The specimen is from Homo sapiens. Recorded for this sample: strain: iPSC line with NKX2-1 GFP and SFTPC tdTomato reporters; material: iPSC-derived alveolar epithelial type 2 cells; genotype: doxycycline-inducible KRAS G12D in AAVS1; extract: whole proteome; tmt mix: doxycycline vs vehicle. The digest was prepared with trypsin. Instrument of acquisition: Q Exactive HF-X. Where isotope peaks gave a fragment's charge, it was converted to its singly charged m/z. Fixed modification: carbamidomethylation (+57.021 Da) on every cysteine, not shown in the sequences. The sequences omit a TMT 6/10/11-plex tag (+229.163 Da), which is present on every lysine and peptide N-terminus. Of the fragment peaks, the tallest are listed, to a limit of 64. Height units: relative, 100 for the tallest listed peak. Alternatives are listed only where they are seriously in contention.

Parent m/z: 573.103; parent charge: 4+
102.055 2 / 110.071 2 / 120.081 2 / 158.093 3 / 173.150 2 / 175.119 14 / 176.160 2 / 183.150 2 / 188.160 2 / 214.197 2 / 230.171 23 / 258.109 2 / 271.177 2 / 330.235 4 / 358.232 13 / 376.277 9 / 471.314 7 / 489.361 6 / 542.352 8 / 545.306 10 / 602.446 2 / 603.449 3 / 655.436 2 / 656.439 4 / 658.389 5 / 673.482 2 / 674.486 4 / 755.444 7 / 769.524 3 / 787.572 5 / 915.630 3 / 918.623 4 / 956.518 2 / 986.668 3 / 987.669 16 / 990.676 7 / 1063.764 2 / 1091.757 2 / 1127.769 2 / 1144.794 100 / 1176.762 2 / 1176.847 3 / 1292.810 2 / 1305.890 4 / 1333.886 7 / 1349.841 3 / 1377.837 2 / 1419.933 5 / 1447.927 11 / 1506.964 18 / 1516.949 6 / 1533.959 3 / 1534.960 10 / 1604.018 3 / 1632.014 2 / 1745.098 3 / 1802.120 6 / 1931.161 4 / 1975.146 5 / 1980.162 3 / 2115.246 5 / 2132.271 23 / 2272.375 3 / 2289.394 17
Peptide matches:
1) FKKLENSPLGEALR: 0.99
Modifications: only the fixed ones; Bond coverage: 9 of 13; Protein: OCIA domain-containing protein 1 (OCIAD1, Q9NX40); Neutral mass: 2288.383 Da
Peak identities: [(102.055, "imm E"), (120.081, "imm F"), (158.093, "y_1-NH3"), (175.119, "y_1"), (230.171, "whole tag"), (258.109, "int(GEA)"), (271.177, "y_2-NH3"), (545.306, "y_5"), (658.389, "y_6"), (755.444, "y_7"), (956.518, "y_9"), (1063.764, "a_3"), (1091.757, "b_3"), (1305.890, "a_5"), (1333.886, "b_5"), (1419.933, "a_6"), (1447.927, "b_6"), (1506.964, "a_7"), (1516.949, "b_7-H2O"), (1534.960, "b_7"), (1604.018, "a_8"), (1632.014, "b_8"), (1745.098, "b_9"), (1802.120, "b_10"), (1931.161, "b_11"), (2289.394, "precursor")]